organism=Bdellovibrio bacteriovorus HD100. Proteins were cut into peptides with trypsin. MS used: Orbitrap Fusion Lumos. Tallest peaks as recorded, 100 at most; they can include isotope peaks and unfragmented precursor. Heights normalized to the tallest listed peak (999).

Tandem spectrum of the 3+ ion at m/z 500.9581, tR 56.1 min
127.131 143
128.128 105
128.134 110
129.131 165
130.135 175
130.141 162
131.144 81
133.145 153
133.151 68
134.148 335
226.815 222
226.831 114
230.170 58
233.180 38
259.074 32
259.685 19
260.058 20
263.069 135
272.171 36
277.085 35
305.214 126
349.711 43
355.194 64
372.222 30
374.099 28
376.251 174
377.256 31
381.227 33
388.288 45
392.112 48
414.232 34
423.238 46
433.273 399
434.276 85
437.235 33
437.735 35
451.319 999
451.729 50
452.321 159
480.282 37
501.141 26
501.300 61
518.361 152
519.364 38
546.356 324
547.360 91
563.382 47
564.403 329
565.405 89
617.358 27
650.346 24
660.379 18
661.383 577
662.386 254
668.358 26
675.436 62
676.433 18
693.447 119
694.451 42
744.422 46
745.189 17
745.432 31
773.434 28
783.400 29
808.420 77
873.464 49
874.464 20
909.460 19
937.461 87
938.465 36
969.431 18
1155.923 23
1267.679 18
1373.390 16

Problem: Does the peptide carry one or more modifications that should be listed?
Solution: Yes. Mods: a TMTpro tag on the N-terminus, oxidation on M5 and a TMTpro tag on K8.

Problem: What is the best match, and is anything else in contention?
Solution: [TMTpro]-AGIDM[Oxidation]ELK[TMTpro]
How sure: near certain, 99%

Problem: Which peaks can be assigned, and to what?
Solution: 127.131 = tag reporter, 128.128 = tag reporter, 128.134 = tag reporter, 129.131 = tag reporter, 130.135 = tag reporter, 130.141 = tag reporter, 131.144 = tag reporter, 133.145 = tag reporter, 133.151 = tag reporter, 134.148 = tag reporter, 259.074 = internal M[Oxidation]E-18, 263.069 = internal DM[Oxidation], 277.085 = internal M[Oxidation]E, 305.214 = whole tag, 374.099 = internal DM[Oxidation]E-18, 376.251 = b1, 377.256 = b1 13C, 392.112 = internal DM[Oxidation]E, 433.273 = b2, 434.276 = b2 13C, 451.319 = y1, 452.321 = y1 13C, 518.361 = a3, 519.364 = a3 13C, 546.356 = b3, 547.360 = b3 13C, 564.403 = y2, 565.405 = y2 13C, 661.383 = b4, 662.386 = b4 13C, 675.436 = y3-18, 693.447 = y3, 694.451 = y3 13C, 744.422 = b5-64, 808.420 = b5, 873.464 = b6-64, 874.464 = b6-64 13C, 909.460 = a6, 937.461 = b6, 938.465 = b6 13C

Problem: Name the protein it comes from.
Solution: ABC-type Dipeptide transport protein, periplasmic (dppA, Q6MQU9), residues 406 to 413.

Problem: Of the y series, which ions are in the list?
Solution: y1, y2 and y3.